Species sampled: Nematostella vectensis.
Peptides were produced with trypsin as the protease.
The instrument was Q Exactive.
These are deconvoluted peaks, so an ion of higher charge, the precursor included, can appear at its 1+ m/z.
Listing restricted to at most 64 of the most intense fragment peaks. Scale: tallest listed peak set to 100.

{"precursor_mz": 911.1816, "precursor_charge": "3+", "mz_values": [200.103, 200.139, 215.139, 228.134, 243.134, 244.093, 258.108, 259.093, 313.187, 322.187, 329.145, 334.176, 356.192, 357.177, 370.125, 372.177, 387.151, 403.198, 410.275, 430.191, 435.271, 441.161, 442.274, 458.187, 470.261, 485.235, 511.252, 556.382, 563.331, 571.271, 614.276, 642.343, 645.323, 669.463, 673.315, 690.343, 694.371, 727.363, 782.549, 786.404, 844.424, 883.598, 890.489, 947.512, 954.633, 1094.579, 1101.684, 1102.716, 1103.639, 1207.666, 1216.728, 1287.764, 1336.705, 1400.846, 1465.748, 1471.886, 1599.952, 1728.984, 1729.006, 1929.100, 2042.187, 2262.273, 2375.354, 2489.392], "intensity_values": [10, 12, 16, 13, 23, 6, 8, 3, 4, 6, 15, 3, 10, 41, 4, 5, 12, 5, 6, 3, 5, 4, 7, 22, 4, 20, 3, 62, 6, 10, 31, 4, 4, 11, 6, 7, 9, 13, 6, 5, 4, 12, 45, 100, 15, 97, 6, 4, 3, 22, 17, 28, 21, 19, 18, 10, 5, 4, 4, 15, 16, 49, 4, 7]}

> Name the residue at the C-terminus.
K (lysine).

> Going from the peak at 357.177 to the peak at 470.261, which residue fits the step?
They sit 113.084 apart, and that matches leucine or isoleucine (L/I) (residue mass 113.084).

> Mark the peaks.
y5 556.382
y6 +I 669.463
y7 +L 782.549
y8 +T 883.598
y9 +A 954.633
y11 +DF 1216.728
y12 +A 1287.764
y13 +L 1400.846
y14 +A 1471.886
y15 +Q 1599.952
y16 +E 1728.984
y18 +SI 1929.100
y19 +L 2042.187
y21 +GY 2262.273
y22 +I 2375.354
y23 +N 2489.392
b2 +IE 243.134
b3 +N 357.177
b4 +I 470.261
b6 +GY 690.343
b6-NH3 673.315
b7-NH3 786.404
a2 215.139
int. QAL 313.187
int. EQA 329.145
int. IGY 334.176
int. PALK 410.275

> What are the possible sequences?
IENIGYLSIEQALADFATLIPALKK
How sure: almost certain, 99%

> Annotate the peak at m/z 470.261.
For m/z 470.261, the assignment is b4: the first 4 residues (IENI), charge 1+.

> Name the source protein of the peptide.
Dipeptidyl peptidase 2 (NEMVEDRAFT_v1g84126, A7RK54), residues 92 to 116; number of other genes with the same peptide: 1.